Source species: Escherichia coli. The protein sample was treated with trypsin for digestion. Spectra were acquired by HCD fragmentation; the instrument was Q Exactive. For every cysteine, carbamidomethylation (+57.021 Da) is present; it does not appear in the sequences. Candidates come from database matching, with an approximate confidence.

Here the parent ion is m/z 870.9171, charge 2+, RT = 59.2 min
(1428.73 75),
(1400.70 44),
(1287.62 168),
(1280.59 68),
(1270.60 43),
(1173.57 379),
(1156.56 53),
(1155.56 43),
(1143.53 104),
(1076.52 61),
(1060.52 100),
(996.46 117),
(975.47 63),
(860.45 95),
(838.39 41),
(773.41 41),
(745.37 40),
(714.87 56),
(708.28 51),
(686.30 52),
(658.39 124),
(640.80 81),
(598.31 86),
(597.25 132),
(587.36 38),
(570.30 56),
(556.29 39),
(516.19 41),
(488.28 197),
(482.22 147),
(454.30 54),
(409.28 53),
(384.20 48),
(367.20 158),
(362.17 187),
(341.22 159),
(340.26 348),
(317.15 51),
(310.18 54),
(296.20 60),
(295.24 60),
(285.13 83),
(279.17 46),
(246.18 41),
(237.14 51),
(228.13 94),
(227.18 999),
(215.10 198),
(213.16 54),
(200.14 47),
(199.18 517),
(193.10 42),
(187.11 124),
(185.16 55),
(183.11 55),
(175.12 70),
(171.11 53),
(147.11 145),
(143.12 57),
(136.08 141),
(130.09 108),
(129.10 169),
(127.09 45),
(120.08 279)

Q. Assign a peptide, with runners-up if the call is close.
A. DVFVHFSAIQN[Deamidated]DGYK 99%

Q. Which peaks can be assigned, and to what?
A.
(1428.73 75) none,
(1400.70 44) none,
(1287.62 168) none,
(1280.59 68) y11,
(1270.60 43) none,
(1173.57 379) none,
(1156.56 53) none,
(1155.56 43) none,
(1143.53 104) y10,
(1076.52 61) none,
(1060.52 100) none,
(996.46 117) y9,
(975.47 63) none,
(860.45 95) none,
(838.39 41) y7,
(773.41 41) none,
(745.37 40) b6,
(714.87 56) none,
(708.28 51) y6-17,
(686.30 52) none,
(658.39 124) none,
(640.80 81) y11^2,
(598.31 86) none,
(597.25 132) y5,
(587.36 38) none,
(570.30 56) none,
(556.29 39) none,
(516.19 41) none,
(488.28 197) none,
(482.22 147) y4,
(454.30 54) none,
(409.28 53) none,
(384.20 48) internal FVH,
(367.20 158) y3,
(362.17 187) b3,
(341.22 159) none,
(340.26 348) none,
(317.15 51) none,
(310.18 54) y2,
(296.20 60) none,
(295.24 60) none,
(285.13 83) none,
(279.17 46) none,
(246.18 41) none,
(237.14 51) none,
(228.13 94) none,
(227.18 999) none,
(215.10 198) b2,
(213.16 54) none,
(200.14 47) none,
(199.18 517) none,
(193.10 42) none,
(187.11 124) a2,
(185.16 55) none,
(183.11 55) none,
(175.12 70) none,
(171.11 53) none,
(147.11 145) y1,
(143.12 57) none,
(136.08 141) Y immonium,
(130.09 108) y1-17,
(129.10 169) y1-18,
(127.09 45) none,
(120.08 279) F immonium

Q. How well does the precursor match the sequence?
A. The theoretical value, m/z 870.9150, yields a relative error of +2.4 ppm.